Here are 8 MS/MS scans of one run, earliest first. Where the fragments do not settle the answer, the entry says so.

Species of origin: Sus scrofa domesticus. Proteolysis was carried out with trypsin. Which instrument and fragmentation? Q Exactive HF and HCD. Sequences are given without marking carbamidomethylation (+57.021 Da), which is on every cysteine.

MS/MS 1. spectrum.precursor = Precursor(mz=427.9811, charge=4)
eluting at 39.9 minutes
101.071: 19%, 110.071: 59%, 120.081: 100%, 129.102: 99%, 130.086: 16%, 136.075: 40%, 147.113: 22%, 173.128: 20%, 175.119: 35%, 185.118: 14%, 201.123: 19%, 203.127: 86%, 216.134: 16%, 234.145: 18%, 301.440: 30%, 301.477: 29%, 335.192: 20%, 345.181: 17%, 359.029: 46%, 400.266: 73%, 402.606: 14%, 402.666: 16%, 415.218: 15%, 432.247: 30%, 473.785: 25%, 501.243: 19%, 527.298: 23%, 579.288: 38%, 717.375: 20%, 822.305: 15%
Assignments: 147.113 y1 +K, 234.145 y2 +S, 335.192 y3 +T, 432.247 y4 +P, 717.375 y7 +PST, 129.102 y1-H2O, 130.086 y1-NH3, 216.134 y2-H2O, 415.218 y4-NH3, 501.243 b4-NH3, 101.071 Imm-Q, 120.081 Imm-F
Putative peptide: KFQNFQAKPSTPTSK 90%
Mods: none

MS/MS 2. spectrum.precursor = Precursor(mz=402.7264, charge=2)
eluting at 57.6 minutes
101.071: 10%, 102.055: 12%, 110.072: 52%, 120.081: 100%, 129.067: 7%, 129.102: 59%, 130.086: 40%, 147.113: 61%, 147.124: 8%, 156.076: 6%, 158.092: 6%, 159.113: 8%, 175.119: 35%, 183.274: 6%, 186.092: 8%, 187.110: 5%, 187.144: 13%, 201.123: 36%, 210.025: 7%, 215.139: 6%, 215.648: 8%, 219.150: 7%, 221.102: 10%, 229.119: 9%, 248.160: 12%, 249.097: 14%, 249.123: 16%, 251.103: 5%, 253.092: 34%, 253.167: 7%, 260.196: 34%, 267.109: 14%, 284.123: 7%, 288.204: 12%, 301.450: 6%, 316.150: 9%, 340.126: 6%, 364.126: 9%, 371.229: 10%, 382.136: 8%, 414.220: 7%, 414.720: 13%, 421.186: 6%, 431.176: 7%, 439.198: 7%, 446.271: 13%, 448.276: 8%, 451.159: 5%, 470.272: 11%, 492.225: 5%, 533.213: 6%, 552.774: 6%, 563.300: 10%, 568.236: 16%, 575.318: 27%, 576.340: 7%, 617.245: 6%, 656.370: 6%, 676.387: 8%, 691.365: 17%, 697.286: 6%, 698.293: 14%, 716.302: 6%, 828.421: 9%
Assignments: 147.113 y1 +K, 248.160 y2 +T, 448.276 y4 +SI, 563.300 y5 +D, 676.387 y6 +L, 129.067 b2 +GA, 129.102 y1-H2O, 130.086 y1-NH3, 101.071 a2
Putative peptide: GALDSITK 75%

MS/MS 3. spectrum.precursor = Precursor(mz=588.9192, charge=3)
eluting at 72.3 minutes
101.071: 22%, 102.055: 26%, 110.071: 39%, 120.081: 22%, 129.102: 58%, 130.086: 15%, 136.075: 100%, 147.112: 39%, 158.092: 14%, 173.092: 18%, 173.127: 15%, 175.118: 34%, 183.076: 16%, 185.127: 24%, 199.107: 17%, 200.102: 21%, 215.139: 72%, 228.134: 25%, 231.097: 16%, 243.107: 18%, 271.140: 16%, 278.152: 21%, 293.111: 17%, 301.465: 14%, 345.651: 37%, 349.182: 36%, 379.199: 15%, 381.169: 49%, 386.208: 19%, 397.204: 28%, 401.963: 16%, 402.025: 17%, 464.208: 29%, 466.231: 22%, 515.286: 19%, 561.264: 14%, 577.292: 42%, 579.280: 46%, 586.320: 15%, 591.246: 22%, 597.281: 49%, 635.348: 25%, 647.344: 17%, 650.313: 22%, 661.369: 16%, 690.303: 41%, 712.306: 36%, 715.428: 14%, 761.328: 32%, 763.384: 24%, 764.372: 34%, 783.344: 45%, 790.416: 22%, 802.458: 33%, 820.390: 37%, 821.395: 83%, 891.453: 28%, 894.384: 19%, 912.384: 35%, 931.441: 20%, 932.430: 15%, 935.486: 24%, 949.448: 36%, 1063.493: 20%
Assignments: 175.118 y1 +R, 597.281 y4 +MQY, 712.306 y5 +D, 783.344 y6 +A, 912.384 y7 +E, 173.092 b3++ +SKE, 591.246 b5 +DM, 158.092 y1-NH3, 199.107 b2-NH3, 101.071 Imm-Q, 102.055 Imm-E, 136.075 Imm-Y
Putative peptide: SKEDMVYEADMQYR 90%
Mods: none
Probable second peptide in the scan: INQGWLDSSR [z=2] - 228.134 b2, 349.182 y3, 464.208 y4, 577.292 y5, 820.390 y7

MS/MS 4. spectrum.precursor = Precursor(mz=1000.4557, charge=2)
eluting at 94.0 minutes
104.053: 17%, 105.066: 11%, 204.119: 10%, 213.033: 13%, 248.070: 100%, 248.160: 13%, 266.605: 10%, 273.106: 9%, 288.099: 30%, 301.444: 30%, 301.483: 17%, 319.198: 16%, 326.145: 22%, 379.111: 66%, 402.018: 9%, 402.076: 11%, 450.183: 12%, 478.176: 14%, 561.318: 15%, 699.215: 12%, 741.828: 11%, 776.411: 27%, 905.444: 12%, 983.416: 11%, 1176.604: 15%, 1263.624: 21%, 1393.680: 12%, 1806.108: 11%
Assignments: 248.160 y2 +TK, 319.198 y3 +A, 561.318 y5 +LE, 776.411 y7 +SQ, 905.444 y8 +E, 1176.604 y11 +GTL, 1263.624 y12 +S, 248.070 b2 +SC, 379.111 b3 +M, 478.176 b4 +V, 450.183 a4, 104.053 Imm-M
Putative peptide: SCMVEESGTLESQLEATK at M+1 90%
Mods: only the fixed ones

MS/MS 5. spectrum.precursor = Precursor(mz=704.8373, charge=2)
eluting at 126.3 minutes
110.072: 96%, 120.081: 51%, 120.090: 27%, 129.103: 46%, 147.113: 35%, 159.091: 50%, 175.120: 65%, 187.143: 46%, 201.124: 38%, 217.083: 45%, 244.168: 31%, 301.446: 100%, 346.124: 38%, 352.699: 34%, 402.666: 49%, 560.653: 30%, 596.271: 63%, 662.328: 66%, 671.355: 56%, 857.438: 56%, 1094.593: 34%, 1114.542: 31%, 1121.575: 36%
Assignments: 175.120 y1 +R, 671.355 y5, 857.438 y6 +W, 1121.575 y8 +TY, 217.083 b2 +DT, 159.091 Imm-W
Putative peptide: DTATYWPVNWR 85%
Mods: none

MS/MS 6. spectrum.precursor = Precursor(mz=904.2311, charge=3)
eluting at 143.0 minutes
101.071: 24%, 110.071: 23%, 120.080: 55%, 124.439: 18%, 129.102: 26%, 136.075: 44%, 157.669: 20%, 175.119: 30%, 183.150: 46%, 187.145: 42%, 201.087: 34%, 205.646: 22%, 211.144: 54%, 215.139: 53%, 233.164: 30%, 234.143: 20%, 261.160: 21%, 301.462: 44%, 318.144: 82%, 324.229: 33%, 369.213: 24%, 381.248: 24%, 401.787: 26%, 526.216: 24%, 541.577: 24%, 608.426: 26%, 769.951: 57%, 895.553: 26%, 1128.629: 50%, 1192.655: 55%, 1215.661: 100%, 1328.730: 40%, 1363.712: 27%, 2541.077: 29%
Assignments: none made
Putative peptide: not identified

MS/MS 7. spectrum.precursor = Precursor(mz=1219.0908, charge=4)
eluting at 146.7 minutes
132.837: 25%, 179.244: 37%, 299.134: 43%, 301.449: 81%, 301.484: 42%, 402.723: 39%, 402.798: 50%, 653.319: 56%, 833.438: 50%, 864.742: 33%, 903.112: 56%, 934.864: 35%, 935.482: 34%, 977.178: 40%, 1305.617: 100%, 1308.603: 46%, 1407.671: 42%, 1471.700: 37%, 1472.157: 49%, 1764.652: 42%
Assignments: none made
Putative peptide: no confident match

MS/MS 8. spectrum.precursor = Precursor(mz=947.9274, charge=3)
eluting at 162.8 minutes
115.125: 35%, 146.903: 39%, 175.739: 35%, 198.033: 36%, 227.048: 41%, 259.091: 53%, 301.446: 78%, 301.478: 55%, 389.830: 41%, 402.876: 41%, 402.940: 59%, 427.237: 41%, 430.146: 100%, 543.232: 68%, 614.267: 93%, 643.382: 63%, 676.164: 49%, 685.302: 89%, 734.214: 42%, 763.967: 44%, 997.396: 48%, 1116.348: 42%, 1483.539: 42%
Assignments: none made
Putative peptide: unidentified